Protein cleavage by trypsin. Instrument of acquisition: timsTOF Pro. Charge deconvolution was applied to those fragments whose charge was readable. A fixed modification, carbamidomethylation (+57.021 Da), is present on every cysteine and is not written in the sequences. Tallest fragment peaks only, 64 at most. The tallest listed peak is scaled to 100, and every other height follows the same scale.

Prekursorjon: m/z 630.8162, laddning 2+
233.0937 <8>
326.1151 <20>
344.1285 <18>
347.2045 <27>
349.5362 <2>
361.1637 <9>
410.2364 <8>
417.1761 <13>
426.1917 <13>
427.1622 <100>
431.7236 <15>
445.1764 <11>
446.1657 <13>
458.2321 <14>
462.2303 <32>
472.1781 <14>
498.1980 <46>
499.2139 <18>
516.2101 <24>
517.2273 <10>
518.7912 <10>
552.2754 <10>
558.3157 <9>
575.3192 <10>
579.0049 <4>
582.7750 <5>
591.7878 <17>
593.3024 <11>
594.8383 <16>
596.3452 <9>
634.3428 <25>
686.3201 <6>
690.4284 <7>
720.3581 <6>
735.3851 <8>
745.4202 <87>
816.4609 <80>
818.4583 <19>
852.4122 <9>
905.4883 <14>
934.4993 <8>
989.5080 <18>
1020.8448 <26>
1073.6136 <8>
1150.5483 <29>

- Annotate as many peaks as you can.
  347.2045 = y3 | 462.2303 = y4 | 575.3192 = y5 | 745.4202 = y7 | 816.4609 = y8 | 344.1285 = b3 | 445.1764 = b4 | 516.2101 = b5 | 686.3201 = b7 | 326.1151 = b3-H2O | 427.1622 = b4-H2O | 498.1980 = b5-H2O

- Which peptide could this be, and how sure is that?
  (-17.03)-QTMTALGIDTAR (very high)

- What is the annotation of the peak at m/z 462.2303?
  Ion: y4. m/z: 462.2303. Corresponds to the last 4 residues (DTAR), charge 1+.

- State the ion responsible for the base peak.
  It is b4-H2O at m/z 427.1622: the first 4 residues (QTMT), charge 1+ after loss of water.

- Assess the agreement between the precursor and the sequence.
  By calculation the m/z is 630.8163, which means an error of -0.1 ppm.

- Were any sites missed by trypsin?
  No site was missed.